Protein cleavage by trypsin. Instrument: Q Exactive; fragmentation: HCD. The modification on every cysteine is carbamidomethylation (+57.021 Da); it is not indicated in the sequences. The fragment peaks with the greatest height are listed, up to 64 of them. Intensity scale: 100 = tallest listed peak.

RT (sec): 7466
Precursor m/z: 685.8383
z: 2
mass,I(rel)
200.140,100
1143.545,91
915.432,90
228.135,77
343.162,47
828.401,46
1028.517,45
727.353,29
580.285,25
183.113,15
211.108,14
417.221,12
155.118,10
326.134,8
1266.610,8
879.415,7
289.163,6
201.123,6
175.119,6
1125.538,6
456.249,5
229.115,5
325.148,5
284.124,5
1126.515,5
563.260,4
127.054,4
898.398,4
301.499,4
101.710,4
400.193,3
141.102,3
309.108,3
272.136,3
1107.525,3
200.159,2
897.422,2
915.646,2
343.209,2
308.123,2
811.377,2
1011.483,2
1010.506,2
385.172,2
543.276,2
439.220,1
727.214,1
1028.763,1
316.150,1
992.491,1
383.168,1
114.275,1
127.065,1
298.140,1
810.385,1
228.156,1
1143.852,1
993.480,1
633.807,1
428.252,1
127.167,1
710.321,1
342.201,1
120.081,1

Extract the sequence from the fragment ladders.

Precursor (2+) at m/z 685.8383: neutral mass 1369.662 Da.

y-ion series, C-terminus onward, starting at 19.018 (water plus a proton):
y1 175.119: +156.101 = R
y2 289.163: +114.044 = N
y3 417.221: +128.058 = Q
y4 580.285: +163.064 = Y
y5 727.353: +147.068 = F
y6 828.401: +101.048 = T
y7 915.432: +87.031 = S
y8 1028.517: +113.085 = L/I
y9 1143.545: +115.028 = D
Last y -> MH+ (whole peptide): 227.12 = maybe A + R, or L/I + N, or Q + V; order not shown

From a start of one proton (1.007), the b ions read from the N-terminal end:
b2 228.135: +227.128 = maybe A + R, or L/I + N, or Q + V; order not shown
b3 343.162: +115.027 = D
b4 456.249: +113.087 = L/I
b5 543.276: +87.027 = S

Result: <227.128>DLSTFYQNR, incomplete where a mass is shown. Any L could be I.

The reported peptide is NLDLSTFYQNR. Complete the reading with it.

NL accounts for the 227.128 gap (calc. 227.127).
Its calculated mass is 1369.663 Da, and the precursor gives 1369.662.

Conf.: 99%
Marked peaks:
a2	200.140
y9	1143.545
y7	915.432
b2	228.135
b3	343.162
y6	828.401
y8	1028.517
y5	727.353
y4	580.285
int(LS-H2O)	183.113
b2-NH3	211.108
y3	417.221
b3-NH3	326.134
y2	289.163
int(LS)	201.123
y1	175.119
y9-H2O	1125.538
b4	456.249
b3-H2O	325.148
y9-NH3	1126.515
y4-NH3	563.260
y7-NH3	898.398
y3-NH3	400.193
y2-NH3	272.136
y7-H2O	897.422
y6-NH3	811.377
y8-NH3	1011.483
y8-H2O	1010.506
b5	543.276
b4-NH3	439.220
int(DLS)	316.150
int(DLS-H2O)	298.140
y6-H2O	810.385
a4	428.252
y5-NH3	710.321
int(LDL)	342.201
immonium F	120.081